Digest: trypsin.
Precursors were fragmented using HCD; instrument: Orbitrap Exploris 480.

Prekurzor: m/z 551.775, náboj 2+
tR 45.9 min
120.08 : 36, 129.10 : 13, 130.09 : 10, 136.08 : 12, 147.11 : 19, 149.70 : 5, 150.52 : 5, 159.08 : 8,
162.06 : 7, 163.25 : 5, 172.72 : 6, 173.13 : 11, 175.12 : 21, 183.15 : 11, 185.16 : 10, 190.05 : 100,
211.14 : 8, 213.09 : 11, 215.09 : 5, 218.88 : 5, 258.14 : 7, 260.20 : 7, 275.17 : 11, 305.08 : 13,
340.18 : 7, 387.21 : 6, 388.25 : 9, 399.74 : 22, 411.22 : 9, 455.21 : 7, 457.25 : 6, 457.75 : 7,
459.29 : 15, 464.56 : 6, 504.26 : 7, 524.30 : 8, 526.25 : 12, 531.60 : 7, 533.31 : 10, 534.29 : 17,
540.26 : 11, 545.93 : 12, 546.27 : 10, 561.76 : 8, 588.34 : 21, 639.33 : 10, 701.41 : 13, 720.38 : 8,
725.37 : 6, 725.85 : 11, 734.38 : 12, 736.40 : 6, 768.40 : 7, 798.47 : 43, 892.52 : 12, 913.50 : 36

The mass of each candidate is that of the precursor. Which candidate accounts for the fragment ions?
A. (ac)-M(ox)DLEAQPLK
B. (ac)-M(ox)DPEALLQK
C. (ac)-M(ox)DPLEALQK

Answer: C
The b and y ions that match come to 8 for A, 10 for B and 12 for C.

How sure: secure
Assigned peaks: [(129.10, "y1-H2O"), (130.09, "y1-NH3"), (147.11, "y1"), (162.06, "a1"), (183.15, "internal PL-CO"), (190.05, "b1"), (211.14, "internal PL"), (213.09, "internal DP"), (258.14, "y2-NH3"), (275.17, "y2"), (305.08, "b2"), (340.18, "internal PLE"), (388.25, "y3"), (399.74, "y7++"), (411.22, "internal PLEA"), (455.21, "internal DPLE"), (457.25, "y8++"), (457.75, "y8++ M+1"), (459.29, "y4"), (524.30, "internal PLEAL"), (588.34, "y5"), (701.41, "y6"), (798.47, "y7"), (913.50, "y8")]